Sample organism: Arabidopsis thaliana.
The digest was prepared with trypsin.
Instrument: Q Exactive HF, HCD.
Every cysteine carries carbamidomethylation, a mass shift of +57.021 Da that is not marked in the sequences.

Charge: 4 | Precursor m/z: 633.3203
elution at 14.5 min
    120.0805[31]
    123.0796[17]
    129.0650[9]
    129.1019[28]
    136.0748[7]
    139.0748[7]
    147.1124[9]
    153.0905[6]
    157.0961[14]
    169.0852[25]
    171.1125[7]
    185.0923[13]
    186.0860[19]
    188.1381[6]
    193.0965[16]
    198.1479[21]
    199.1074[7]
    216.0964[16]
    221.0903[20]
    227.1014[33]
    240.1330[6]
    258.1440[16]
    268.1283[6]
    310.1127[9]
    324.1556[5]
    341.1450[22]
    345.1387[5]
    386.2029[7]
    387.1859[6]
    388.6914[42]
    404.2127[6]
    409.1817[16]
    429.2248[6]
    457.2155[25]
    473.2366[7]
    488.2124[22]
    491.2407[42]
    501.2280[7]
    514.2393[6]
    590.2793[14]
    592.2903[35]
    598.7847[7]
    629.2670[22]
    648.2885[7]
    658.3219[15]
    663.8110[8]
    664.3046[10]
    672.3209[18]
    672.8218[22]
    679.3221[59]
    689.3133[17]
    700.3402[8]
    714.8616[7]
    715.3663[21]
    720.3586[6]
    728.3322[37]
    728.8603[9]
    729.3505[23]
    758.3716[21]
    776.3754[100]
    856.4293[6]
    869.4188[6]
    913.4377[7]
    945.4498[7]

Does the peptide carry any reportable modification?
Modifications to report: none.

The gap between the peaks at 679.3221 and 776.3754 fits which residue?
They sit 97.0533 apart, and that matches proline (P) (residue mass 97.0528).

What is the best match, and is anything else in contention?
GYVHGDVKPENFLLGQPSTSQEK
Match probability: 0.99

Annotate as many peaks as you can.
147.1124 is y(1), 404.2127 is y(3), 491.2407 is y(4), 592.2903 is y(5), 679.3221 is y(6), 776.3754 is y(7), 388.6914 is y(7)²⁺, 221.0903 is b(2), 457.2155 is b(4), 514.2393 is b(5), 629.2670 is b(6), 728.3322 is b(7), 856.4293 is b(8), 598.7847 is b(11)²⁺, 672.3209 is b(12)²⁺, 728.8603 is b(13)²⁺, 129.1019 is y(1)-H2O, 258.1440 is y(2)-H2O, 386.2029 is y(3)-H2O, 387.1859 is y(3)-NH3, 473.2366 is y(4)-H2O, 758.3716 is y(7)-H2O, 590.2793 is b(11)-NH3²⁺, 663.8110 is b(12)-NH3²⁺, 193.0965 is a(2), 429.2248 is a(4), 700.3402 is a(7), 157.0961 is int PS-CO, 171.1125 is int LG, 185.0923 is int PS, 186.0860 is int GQ, 199.1074 is int PE-CO, 216.0964 is int SQ, 227.1014 is int PE, 310.1127 is int HGD, 341.1450 is int PEN, 345.1387 is int SQE, 409.1817 is int VHGD, 488.2124 is int PENF, 501.2280 is int PSTSQ, 120.0805 is immonium F, 136.0748 is immonium Y, 672.8218 is b(12)²⁺ iso1

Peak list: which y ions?
y1, y3, y4, y5, y6 and y7.

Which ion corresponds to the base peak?
m/z 776.3754: y(7), the last 7 residues (PSTSQEK), charge 1+.

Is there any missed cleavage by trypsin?
Missed cleavages: none.

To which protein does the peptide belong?
non-specific serine/threonine protein kinase (AT9943_LOCUS10940, A0A7G2EPX0), residues 434 to 456; number of other genes with the same peptide: 1.